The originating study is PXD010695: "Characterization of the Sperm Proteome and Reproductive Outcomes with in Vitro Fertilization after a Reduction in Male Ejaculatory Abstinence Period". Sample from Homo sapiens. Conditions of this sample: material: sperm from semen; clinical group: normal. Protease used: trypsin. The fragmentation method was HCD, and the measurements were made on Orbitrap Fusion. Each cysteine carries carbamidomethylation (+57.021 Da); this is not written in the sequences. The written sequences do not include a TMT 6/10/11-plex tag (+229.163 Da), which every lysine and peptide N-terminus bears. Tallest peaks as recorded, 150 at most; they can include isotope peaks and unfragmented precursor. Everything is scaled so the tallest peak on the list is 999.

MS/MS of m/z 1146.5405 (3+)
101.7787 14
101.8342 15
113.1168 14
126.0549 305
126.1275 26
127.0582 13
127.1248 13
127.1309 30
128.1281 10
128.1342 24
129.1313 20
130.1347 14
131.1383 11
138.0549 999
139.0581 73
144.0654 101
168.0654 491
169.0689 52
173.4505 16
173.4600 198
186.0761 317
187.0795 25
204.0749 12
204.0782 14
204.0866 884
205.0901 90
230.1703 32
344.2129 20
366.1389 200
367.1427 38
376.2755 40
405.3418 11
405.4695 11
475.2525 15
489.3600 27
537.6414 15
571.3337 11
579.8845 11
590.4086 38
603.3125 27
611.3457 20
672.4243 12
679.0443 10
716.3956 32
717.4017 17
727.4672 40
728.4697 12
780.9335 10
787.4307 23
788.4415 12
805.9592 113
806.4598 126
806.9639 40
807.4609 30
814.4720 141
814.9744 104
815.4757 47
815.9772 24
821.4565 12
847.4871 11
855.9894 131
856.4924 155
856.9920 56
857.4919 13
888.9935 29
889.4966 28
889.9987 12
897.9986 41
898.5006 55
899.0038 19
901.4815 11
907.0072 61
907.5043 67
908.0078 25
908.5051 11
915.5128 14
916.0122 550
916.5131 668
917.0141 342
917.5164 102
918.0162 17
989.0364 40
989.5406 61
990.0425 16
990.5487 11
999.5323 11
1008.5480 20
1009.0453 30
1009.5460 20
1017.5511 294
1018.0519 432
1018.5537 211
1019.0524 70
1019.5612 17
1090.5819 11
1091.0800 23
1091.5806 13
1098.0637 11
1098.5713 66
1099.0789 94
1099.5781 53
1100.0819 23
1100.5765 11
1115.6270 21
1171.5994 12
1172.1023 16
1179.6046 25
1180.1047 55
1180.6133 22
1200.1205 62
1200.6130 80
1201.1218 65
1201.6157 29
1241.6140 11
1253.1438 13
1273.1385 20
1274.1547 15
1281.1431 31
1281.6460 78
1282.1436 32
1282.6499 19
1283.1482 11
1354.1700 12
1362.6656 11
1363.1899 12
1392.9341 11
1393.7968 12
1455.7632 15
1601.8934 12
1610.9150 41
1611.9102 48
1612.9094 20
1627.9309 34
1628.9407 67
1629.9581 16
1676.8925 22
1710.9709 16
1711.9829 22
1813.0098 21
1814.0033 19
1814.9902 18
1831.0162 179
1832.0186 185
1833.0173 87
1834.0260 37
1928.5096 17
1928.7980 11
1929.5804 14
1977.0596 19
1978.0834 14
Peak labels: reporter 126.1275, reporter 127.1248, reporter 127.1309, reporter 128.1281, reporter 128.1342, reporter 129.1313, reporter 130.1347, reporter 131.1383, ox HexNAc fragment 138.0549, ox HexNAc fragment isotope 139.0581, ox HexNAc fragment 144.0654, ox HexNAc-2H2O 168.0654, ox HexNAc-2H2O isotope 169.0689, ox HexNAc-H2O 186.0761, ox HexNAc-H2O isotope 187.0795, ox HexNAc 204.0866, ox HexNAc isotope 205.0901, whole tag 230.1703, b1 344.2129, ox HexHexNAc 366.1389, ox HexHexNAc isotope 367.1427, y1 376.2755, b2 475.2525, y2 489.3600, y3 590.4086, b3 603.3125, b4 716.3956, b4 isotope 717.4017, y4 727.4672, y4 isotope 728.4697, b5 787.4307, Y0++ 814.4720, Y0++ isotope 814.9744, Y0++ 2nd isotope 815.4757, Y0++ 3rd isotope 815.9772, b6 901.4815, Y1++ 916.0122, Y1++ isotope 916.5131, Y1++ 2nd isotope 917.0141, Y1++ 3rd isotope 917.5164, Y1+Fuc++ 989.0364, Y1+Fuc++ isotope 989.5406, Y1+Fuc++ 2nd isotope 990.0425, Y1+Fuc++ 3rd isotope 990.5487, Y2++ 1017.5511, Y2++ isotope 1018.0519, Y2++ 2nd isotope 1018.5537, Y2++ 3rd isotope 1019.0524, Y2+Fuc++ 1090.5819, Y2+Fuc++ isotope 1091.0800, Y2+Fuc++ 2nd isotope 1091.5806, Y3++ 1098.5713, Y3++ isotope 1099.0789, Y3++ 2nd isotope 1099.5781, Y3++ 3rd isotope 1100.0819, Y4++ 1179.6046, Y4++ isotope 1180.1047, Y4++ 2nd isotope 1180.6133, Y0 1627.9309, Y1 1831.0162, Y1 isotope 1832.0186, Y1 2nd isotope 1833.0173, Y1 3rd isotope 1834.0260, Y1+Fuc 1977.0596
Peptide call: NMQIAN(+1809.67)HTLK
Certainty: fairly high
Modifications: an N-glycan of composition HexNAc5Hex4Fuc1 on N6
Precursor mass error: +1.6 ppm
Intensity explained: 73%
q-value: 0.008
From protein: Angiotensin-converting enzyme (ACE, P12821)
Taxon: Homo sapiens
Observed mass: 3436.600 Da
Stretches of unproven order: none